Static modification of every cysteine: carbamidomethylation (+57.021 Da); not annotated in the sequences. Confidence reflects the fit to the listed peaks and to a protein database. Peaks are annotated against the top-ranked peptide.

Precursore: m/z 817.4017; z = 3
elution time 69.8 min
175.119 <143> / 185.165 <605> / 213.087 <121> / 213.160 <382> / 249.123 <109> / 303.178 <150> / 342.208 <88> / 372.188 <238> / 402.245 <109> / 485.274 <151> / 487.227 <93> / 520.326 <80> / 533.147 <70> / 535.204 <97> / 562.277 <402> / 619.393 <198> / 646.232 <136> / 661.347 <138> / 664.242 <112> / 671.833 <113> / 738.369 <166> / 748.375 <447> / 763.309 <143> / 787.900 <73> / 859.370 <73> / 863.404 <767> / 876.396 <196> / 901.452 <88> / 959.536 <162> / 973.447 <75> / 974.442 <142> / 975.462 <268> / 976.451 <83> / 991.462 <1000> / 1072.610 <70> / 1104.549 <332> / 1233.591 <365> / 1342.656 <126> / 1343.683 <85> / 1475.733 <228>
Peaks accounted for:
- 175.119: y1
- 303.178: y2
- 402.245: y3
- 562.277: y4
- 661.347: y5
- 748.375: y6
- 863.404: y7
- 991.462: y8
- 1104.549: y9
- 1233.591: y10
- 1475.733: y11
- 738.369: y11++
- 787.900: y12++
- 213.160: b2
- 763.309: b6
- 876.396: b7
- 975.462: b8
- 973.447: y8-H2O
- 974.442: y8-NH3
- 487.227: y8-H2O++
- 859.370: b7-NH3
- 185.165: a2
- 372.188: internal-K(gg)E
- 485.274: internal-K(gg)EI
- 535.204: internal-CM(ox)NL
Assignment: VLECM(ox)NLVK(gg)EIQDSVCVQR 99%
Formula: C100H172N30O35S3; Monoisotopic mass: 2449.1764 Da; Intensity explained: 81%; Bonds covered: 14 of 18; Protein's organism: Mus musculus; Precursor neutral mass: 2449.183 Da; Residues the ladder does not order: V1-L2, E3-N6

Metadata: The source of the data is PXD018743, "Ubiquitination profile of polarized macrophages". Biological source: Mus musculus. Recorded for this sample: material: macrophages; treatment: lipopolysaccharide; extract: K-ε-GG ubiquitin remnant peptide enrichment. Protein cleavage by trypsin. MS2 spectra: HCD, acquired on Q Exactive.